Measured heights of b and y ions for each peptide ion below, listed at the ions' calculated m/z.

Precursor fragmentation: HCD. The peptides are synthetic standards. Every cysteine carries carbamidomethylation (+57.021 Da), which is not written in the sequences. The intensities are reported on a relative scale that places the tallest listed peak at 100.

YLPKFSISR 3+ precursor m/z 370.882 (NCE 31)
- 609.336/100 <y5>
- 417.745/35 <y7^2>
- 462.267/31 <y4>
- 737.430/26 <y6>
- 369.219/18 <y6^2>
- 175.119/11 <y1>
- 262.151/10 <y2>
- 375.235/7 <y3>
- 277.155/4 <b2>
- 474.287/2 <y8^2>
- 834.483/1 <y7>

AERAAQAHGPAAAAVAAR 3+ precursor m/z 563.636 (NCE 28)
- 446.723/100 <b9^2>
- 854.484/89 <y10>
- 418.212/86 <b8^2>
- 797.463/79 <y9>
- 835.417/37 <b8>
- 558.336/32 <y6>
- 530.768/30 <b11^2>
- 629.373/30 <y7>
- 399.235/29 <y9^2>
- 892.438/26 <b9>
- 496.275/22 <y11^2>
- 566.286/22 <b12^2>
- 487.299/19 <y5>
- 601.805/19 <b13^2>
- 700.410/16 <y8>
- 427.746/12 <y10^2>
- 627.321/12 <b6>
- 637.323/12 <b14^2>
- 722.376/11 <b16^2>
- 175.119/10 <y1>
- 495.249/10 <b10^2>
- 686.858/10 <b15^2>
- 757.895/10 <b17^2>
- 317.193/8 <y3>
- 416.262/8 <y4>
- 631.342/7 <y14^2>
- 666.860/5 <y15^2>
- 1062.580/4 <y12>

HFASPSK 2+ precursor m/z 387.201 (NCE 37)
- 285.135/100 <b2>
- 331.198/74 <y3>
- 443.204/61 <b4>
- 147.113/46 <y1>
- 234.145/42 <y2>
- 418.230/20 <y4>
- 356.172/19 <b3>
- 636.335/10 <y6>
- 489.267/8 <y5>

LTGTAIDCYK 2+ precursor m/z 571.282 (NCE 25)
- 927.424/100 <y8>
- 215.139/62 <b2>
- 769.355/30 <y6>
- 698.318/29 <y5>
- 585.234/25 <y4>
- 1028.472/25 <y9>
- 870.403/11 <y7>
- 514.740/10 <y9^2>
- 470.207/8 <y3>
- 373.208/7 <b4>
- 444.245/7 <b5>
- 147.113/3 <y1>
- 310.176/3 <y2>
- 464.216/3 <y8^2>
- 435.705/2 <y7^2>
- 557.329/2 <b6>
- 272.160/1 <b3>
- 385.181/1 <y6^2>

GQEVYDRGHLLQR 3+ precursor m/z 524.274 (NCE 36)
- 693.368/100 <y11^2>
- 628.847/85 <y10^2>
- 175.119/82 <y1>
- 579.312/72 <y9^2>
- 186.087/44 <b2>
- 440.267/43 <y7^2>
- 497.781/15 <y8^2>
- 529.346/15 <y4>
- 315.130/14 <b3>
- 723.426/13 <y6>
- 303.178/11 <y2>
- 416.262/11 <y3>

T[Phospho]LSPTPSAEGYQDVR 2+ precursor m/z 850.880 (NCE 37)
- 1121.522/100 <y10>
- 274.187/74 <y2>
- 737.358/31 <y6>
- 1319.623/31 <y12>
- 1024.469/30 <y9>
- 561.265/22 <y10^2>
- 937.437/20 <y8>
- 866.400/18 <y7>
- 1222.570/17 <y11>
- 175.119/13 <y1>
- 295.105/9 <b2>
- 389.214/5 <y3>
- 680.336/5 <y5>
- 517.273/4 <y4>
- 611.789/3 <y11^2>
- 1406.655/3 <y13>
- 382.137/2 <b3>

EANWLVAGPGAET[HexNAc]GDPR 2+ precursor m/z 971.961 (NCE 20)
- 1159.523/100 <y10>
- 1230.560/82 <y11>
- 272.172/78 <y2>
- 784.399/75 <b7>
- 1102.501/71 <y9>
- 713.362/63 <b6>
- 841.420/56 <b8>
- 614.293/53 <b5>
- 1329.628/39 <y12>
- 175.119/11 <y1>
- 501.209/10 <b4>
- 1442.712/8 <y13>

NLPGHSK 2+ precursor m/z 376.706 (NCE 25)
- 525.278/100 <y5>
- 228.134/14 <b2>
- 263.143/12 <y5^2>
- 371.204/5 <y3>
- 428.225/4 <y4>
- 234.145/2 <y2>
- 319.685/2 <y6^2>

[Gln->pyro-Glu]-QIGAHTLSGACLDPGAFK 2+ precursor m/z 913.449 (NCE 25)
- 519.293/100 <y5>
- 1307.605/52 <b13>
- 490.241/12 <b5>
- 1122.525/12 <y11>
- 591.289/11 <b6>
- 704.373/9 <b7>
- 294.181/8 <y2>
- 737.361/8 <y14^2>
- 1235.609/7 <y12>
- 1336.657/7 <y13>
- 1035.493/6 <y10>
- 634.320/5 <y6>
- 791.405/5 <b8>
- 919.463/5 <b10>
- 907.434/4 <y8>
- 147.113/3 <y1>
- 1192.578/3 <b12>
- 1532.716/3 <b16>
- 766.862/2 <b16^2>
- 801.391/2 <y16^2>
- 978.471/2 <y9>
- 1079.494/2 <b11>
- 365.218/1 <y3>
- 422.240/1 <y4>
- 731.343/1 <b15^2>
- 747.404/1 <y7>
- 848.426/1 <b9>
- 1679.785/1 <b17>

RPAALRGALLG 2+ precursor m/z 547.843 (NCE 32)
- 938.578/100 <y10>
- 510.327/24 <b10^2>
- 189.123/16 <y2>
- 469.793/13 <y10^2>
- 333.214/11 <b6^2>
- 453.785/11 <b9^2>
- 841.525/10 <y9>
- 509.319/7 <b5>
- 770.488/6 <y8>
- 397.243/5 <b8^2>
- 361.725/4 <b7^2>
- 586.367/2 <y6>

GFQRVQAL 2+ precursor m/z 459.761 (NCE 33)
- 714.426/100 <y6>
- 132.102/80 <y1>
- 716.384/67 <b6>
- 489.257/46 <b4>
- 203.139/37 <y2>
- 586.367/32 <y5>
- 787.421/31 <b7>
- 588.325/23 <b5>
- 205.097/18 <b2>
- 245.132/4 <b4^2>
- 333.156/3 <b3>
- 294.666/2 <b5^2>
- 331.198/2 <y3>
- 394.214/2 <b7^2>